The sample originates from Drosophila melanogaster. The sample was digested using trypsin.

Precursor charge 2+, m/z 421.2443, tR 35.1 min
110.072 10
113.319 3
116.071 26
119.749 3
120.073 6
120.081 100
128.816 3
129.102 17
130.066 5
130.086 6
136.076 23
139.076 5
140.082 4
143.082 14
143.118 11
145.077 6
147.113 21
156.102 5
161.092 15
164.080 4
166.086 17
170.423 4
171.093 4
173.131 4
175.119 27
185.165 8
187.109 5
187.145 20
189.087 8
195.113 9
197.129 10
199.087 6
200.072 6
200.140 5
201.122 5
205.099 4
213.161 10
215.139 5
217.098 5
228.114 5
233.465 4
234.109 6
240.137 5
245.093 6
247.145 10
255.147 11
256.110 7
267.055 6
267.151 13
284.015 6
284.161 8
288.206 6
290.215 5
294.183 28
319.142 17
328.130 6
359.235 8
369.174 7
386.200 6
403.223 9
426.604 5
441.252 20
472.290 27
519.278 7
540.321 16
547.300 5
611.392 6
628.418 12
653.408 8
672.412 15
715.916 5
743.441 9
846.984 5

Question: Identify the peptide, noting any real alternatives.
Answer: STIVFFK
Conf.: 98%

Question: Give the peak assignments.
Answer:
mz,ion
147.113,y1+ +K
294.183,y2+ +F
441.252,y3+ +F
540.321,y4+ +V
653.408,y5+ +I
189.087,b2+ +ST
129.102,y1-H2O+
130.086,y1-NH3+
284.161,b3-H2O+
161.092,a2+
120.081,Imm-F

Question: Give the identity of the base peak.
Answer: The signal at m/z 120.081 is annotated Imm-F: the immonium ion of phenylalanine.

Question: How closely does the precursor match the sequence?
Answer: The calculated value is m/z 421.2445, and the resulting error is -0.6 ppm.

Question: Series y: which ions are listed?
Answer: y1, y2, y3, y4 and y5.